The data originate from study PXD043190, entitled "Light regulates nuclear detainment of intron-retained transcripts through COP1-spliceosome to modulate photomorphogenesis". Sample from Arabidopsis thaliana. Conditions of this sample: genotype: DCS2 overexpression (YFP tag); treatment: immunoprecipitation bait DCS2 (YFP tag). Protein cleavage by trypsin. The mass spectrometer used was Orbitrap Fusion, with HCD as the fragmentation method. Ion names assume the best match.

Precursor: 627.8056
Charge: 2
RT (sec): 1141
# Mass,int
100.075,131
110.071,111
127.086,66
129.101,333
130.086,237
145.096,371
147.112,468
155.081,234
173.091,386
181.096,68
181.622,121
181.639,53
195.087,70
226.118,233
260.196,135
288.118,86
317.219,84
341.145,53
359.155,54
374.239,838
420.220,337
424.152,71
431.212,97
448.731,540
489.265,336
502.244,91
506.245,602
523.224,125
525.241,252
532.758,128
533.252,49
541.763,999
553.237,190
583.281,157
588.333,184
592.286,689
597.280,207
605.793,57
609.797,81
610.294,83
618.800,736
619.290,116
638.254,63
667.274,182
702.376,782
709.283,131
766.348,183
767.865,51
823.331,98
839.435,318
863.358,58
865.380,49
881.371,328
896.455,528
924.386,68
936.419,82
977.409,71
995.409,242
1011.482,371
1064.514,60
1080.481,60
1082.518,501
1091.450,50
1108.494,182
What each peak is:
* 147.112 = y1
* 260.196 = y2
* 317.219 = y3
* 374.239 = y4
* 489.265 = y5
* 588.333 = y6
* 702.376 = y7
* 839.435 = y8
* 420.220 = y8^2
* 896.455 = y9
* 448.731 = y9^2
* 1011.482 = y10
* 506.245 = y10^2
* 1082.518 = y11
* 541.763 = y11^2
* 592.286 = y12^2
* 173.091 = b2
* 359.155 = b4
* 553.237 = b6
* 667.274 = b7
* 766.348 = b8
* 881.371 = b9
* 995.409 = b11
* 1108.494 = b12
* 129.101 = y1-H2O
* 130.086 = y1-NH3
* 1064.514 = y11-H2O
* 532.758 = y11-H2O^2
* 533.252 = y11-NH3^2
* 583.281 = y12-H2O^2
* 155.081 = b2-H2O
* 226.118 = b3-H2O
* 341.145 = b4-H2O
* 863.358 = b9-H2O
* 977.409 = b11-H2O
* 145.096 = a2
* 525.241 = a6
* 618.800 = prec-H2O^2
* 619.290 = prec-NH3^2
* 195.087 = internal GH
* 288.118 = internal TAD
* 110.071 = imm. H
Possible sequences:
  ATADGHNVDGGLK [99%]
Modified residues: none; Elemental formula: C51H83N17O20; Error: -2.7 ppm; Matched intensity: 87%